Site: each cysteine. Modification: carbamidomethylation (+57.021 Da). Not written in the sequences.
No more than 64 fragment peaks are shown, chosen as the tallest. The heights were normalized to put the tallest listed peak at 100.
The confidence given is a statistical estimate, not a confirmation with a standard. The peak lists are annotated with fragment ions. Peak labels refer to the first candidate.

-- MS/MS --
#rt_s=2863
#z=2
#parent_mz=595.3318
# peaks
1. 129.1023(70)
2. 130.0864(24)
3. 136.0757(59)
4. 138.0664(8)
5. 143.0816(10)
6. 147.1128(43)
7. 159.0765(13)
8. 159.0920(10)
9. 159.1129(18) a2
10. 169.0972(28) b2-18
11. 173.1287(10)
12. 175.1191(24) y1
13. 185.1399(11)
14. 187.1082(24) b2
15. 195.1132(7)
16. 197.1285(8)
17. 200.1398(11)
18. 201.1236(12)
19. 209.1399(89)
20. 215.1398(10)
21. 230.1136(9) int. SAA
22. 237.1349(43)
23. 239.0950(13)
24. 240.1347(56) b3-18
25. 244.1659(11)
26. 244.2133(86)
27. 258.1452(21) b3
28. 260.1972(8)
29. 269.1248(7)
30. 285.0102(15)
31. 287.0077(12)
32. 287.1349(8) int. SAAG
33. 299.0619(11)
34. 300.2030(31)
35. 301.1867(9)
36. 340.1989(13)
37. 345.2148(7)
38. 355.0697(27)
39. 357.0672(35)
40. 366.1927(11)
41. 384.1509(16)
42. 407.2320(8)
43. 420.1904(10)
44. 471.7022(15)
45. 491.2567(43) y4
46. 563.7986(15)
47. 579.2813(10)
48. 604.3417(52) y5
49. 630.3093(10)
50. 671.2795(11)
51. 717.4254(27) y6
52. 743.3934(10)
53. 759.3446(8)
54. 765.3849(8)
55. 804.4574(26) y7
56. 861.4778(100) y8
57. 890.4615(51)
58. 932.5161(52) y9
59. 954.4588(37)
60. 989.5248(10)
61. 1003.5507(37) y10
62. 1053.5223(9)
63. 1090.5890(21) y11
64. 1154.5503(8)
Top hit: VSAAGSLLSQTR
Confidence: 0.99
Modified residues: none; Precursor error: +2.3 ppm; Bond coverage: 9 of 11; Taxon: Entamoeba histolytica; Measured neutral mass: 1188.649 Da
Likely interfering peptide: HVFLDGDM(ox)LK [z=2] - y1 147.1128, b2 237.1349, y2 260.1972, y3 407.2320, y5 579.2813, y8 954.4588, y9 1053.5223

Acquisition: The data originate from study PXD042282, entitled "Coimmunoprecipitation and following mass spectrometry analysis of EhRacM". The sample was taken from Entamoeba histolytica HM-1:IMSS. Sample details: strain: HM-1:IMSS; material: trophozoites; genotype: HA-EhRacM overexpression; treatment: DSP crosslinking; medium: BIS medium; extract: anti-HA co-immunoprecipitation eluate. Peptides were produced with trypsin as the protease. The peptides were measured on Orbitrap Fusion Lumos.